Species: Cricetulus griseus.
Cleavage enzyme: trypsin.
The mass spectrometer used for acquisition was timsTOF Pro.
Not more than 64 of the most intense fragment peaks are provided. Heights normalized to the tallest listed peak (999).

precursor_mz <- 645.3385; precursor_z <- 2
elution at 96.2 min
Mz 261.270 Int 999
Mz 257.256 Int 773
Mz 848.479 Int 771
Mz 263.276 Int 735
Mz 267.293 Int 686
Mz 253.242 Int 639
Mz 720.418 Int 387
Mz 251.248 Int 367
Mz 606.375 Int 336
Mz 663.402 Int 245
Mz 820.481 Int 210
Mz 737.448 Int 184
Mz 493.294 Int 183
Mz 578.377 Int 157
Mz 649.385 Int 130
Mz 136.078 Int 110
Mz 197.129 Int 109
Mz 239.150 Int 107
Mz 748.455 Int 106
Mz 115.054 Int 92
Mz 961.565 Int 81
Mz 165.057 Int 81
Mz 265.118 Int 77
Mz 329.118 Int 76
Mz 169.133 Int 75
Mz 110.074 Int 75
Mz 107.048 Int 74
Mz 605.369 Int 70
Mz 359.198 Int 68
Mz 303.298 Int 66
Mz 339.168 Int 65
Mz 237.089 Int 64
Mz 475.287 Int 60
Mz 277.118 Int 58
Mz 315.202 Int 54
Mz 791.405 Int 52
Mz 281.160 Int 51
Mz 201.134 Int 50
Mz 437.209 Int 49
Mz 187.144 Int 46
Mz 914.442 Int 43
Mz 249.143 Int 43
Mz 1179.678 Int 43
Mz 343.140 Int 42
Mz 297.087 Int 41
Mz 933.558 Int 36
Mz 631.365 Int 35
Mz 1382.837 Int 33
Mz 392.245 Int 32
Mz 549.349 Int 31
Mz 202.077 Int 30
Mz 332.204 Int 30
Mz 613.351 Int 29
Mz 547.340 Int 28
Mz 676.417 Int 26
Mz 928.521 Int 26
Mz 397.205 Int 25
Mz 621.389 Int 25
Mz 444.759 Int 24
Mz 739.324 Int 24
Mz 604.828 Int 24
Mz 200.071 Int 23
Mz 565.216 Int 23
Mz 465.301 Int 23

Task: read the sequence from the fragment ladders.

Precursor: m/z 645.3385; charge: 2+; neutral mass: 1288.662 Da.

Stepping through the b ions from the N-terminus, beginning from a proton (1.007):
b1 392.245: +391.238 = S with the terminal +304.21
b2 493.294: +101.049 = T
b3 606.375: +113.081 = L/I
b4 663.402: +57.027 = G
b5 720.418: +57.016 = G
b6 848.479: +128.061 = Q
b7 961.565: +113.086 = L/I
Taking water and the last b ion from MH+ leaves 310.09 = a gap consistent with M(+15.99) + Y

The steps fix [TMTpro]-STLGGQL<310.09>, where a mass stands for residues that they leave open. Leu and Ile weigh the same, so both are written L.

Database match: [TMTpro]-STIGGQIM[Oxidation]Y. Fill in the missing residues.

- M[Oxidation]Y: calculated 310.099, observed 310.09
Whole peptide: calculated 1288.666 Da, measured 1288.662.

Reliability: firm, 99%
Interpreted peaks:
mz,ion
329.12,y2
392.25,b1
493.29,b2
606.38,b3
663.40,b4
720.42,b5
848.48,b6
961.57,b7
265.12,y2-CH4SO
475.29,b2-H2O
465.30,a2
578.38,a3
820.48,a6
136.08,imm Y